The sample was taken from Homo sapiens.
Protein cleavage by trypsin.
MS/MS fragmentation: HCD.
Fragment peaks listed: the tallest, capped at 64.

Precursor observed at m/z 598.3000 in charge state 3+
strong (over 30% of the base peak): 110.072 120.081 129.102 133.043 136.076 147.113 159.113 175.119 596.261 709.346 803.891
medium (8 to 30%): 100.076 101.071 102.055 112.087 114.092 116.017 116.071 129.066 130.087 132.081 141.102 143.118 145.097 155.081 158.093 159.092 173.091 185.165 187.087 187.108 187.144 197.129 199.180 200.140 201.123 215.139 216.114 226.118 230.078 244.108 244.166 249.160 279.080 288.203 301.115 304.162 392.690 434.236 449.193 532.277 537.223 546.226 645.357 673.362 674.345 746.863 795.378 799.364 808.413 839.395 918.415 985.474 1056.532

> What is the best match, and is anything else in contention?
1) SVNSREPSQVIFC(+57.02)NR: 99%

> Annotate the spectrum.
159.113	a2+
175.119	y1+
596.261	y4+
803.891	y13++
120.081	immonium F
133.043	immonium C(cam)
709.346	y5+
187.108	b2+
102.055	immonium E
808.413	y6+
985.474	b9+
101.071	immonium Q
795.378	y13-NH3++
449.193	y3+
158.093	y1-NH3+
839.395	b8-H2O+
112.087	immonium R-NH3
746.863	y12++

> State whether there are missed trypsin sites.
Missed after R5; count 1.